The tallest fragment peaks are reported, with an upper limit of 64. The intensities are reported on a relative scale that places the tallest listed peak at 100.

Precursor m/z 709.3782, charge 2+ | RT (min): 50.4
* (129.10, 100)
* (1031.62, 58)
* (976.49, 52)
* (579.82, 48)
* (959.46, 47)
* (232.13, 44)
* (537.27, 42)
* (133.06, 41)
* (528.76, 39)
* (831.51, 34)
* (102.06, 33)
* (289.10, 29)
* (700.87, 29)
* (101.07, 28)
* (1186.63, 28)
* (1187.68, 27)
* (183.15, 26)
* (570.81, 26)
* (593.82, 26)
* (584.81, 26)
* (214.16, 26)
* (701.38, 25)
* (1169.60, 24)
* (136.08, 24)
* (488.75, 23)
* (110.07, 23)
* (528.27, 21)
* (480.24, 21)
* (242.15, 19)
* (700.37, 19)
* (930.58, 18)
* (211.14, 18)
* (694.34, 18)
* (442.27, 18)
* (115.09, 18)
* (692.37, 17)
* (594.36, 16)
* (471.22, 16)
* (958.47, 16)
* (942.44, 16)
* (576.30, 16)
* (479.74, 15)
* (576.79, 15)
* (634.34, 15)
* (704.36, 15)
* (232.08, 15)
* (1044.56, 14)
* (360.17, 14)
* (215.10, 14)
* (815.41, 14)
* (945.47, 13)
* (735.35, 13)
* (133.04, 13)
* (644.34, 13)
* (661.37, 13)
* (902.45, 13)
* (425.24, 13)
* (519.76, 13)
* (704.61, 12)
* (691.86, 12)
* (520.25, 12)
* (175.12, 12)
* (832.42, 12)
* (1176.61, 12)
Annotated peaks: b9 = 976.49 | b9-NH3 = 959.46 | y2 = 232.13 | b10++ = 537.27 | y1 = 133.06 | b10-NH3++ = 528.76 | precursor-NH3++ = 700.87 | a1 = 101.07 | b11 = 1186.63 | int(PL-CO) = 183.15 | b11++ = 593.82 | b11-H2O++ = 584.81 | a2 = 214.16 | b11-NH3 = 1169.60 | Imm-Y = 136.08 | b9++ = 488.75 | b10-H2O++ = 528.27 | b9-NH3++ = 480.24 | b2 = 242.15 | y7 = 700.37 | int(PL) = 211.14 | y4 = 442.27 | b9-H2O = 958.47 | b9-H2O++ = 479.74 | b12-H2O++ = 634.34 | y2-NH3 = 215.10 | b7-NH3 = 815.41 | b5-NH3 = 644.34 | b5 = 661.37 | y4-NH3 = 425.24 | y11 = 1176.61
Top hit: QLKYQGNSGPLVN (prob. 99%)
Modifications: none | Molecular formula: C62H100N18O20 | Calculated mass: 1416.7361 Da | Matched intensity: 51% | Bonds covered: 7 of 12 | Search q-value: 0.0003 | Precursor neutral mass: 1416.742 Da | Termini: one end was not made by the enzyme | Residues the ladder does not order: Q1-L2, K3-Q5, N7-G9

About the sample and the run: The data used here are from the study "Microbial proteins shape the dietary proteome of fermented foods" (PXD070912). Proteolytic enzyme: trypsin. Fragmentation by HCD; spectra measured on Orbitrap Exploris 480.